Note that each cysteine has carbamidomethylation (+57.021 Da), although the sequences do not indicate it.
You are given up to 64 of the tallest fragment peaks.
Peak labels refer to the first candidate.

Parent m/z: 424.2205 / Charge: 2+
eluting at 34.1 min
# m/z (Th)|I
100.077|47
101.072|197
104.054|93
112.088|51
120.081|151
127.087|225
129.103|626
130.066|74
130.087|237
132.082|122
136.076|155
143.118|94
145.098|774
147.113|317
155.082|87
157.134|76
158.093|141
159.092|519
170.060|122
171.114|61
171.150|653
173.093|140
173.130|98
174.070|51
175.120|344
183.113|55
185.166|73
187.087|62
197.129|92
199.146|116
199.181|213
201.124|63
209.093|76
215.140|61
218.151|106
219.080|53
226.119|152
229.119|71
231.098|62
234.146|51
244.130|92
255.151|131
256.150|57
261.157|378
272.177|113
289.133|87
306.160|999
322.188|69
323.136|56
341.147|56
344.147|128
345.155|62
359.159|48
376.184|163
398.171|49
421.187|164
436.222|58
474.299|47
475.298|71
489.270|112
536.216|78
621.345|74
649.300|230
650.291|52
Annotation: M immonium at 104.054 | R-NH3 immonium at 112.088 | y1-NH3 at 158.093 | a2 at 171.150 | y1 at 175.120 | b2 at 199.146 | y2-NH3 at 289.133 | y2 at 306.160 | LDD internal at 344.147 | y3 at 421.187 | y4 at 536.216 | y5 at 649.300
Match: VVLDDMR [fairly confident]; alternatively TAWLDNK [doubtful]
Different peptides fit this precursor.
PTMs: none; Elemental formula: C35H62N10O12S; Theoretical neutral mass: 846.4269 Da; Precursor mass error: -0.6 ppm

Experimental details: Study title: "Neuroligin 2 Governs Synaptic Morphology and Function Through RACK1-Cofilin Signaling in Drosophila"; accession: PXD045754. Species sampled: Drosophila melanogaster. Conditions of this sample: extract: affinity pull-down. The protease here was trypsin. Mass spectrometer: Q Exactive. Fragmentation method: HCD.